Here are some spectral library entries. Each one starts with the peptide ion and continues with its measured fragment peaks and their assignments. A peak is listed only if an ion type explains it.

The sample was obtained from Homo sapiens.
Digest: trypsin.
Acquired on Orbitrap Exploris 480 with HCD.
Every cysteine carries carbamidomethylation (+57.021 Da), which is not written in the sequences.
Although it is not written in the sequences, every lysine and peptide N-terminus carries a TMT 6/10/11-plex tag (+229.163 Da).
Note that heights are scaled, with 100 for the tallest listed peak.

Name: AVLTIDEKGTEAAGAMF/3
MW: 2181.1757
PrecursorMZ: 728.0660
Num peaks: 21
120.081 100 Imm-F
166.086 50 y1
230.170 97 whole tag
297.127 28 y2
301.208 34 b1
400.276 36 b2
513.361 41 b3
596.395 26 b4-H2O
614.406 63 b4
664.914 44 b8²⁺
693.425 25 b9²⁺
734.937 16 b10-H2O²⁺
743.947 17 b10²⁺
799.464 13 b11-H2O²⁺
808.467 72 b11²⁺
842.525 30 b6
843.984 43 b12²⁺
879.502 32 b13²⁺
899.509 13 b14-NH3²⁺
908.014 94 b14²⁺
943.536 39 b15²⁺
Estimated confidence: very high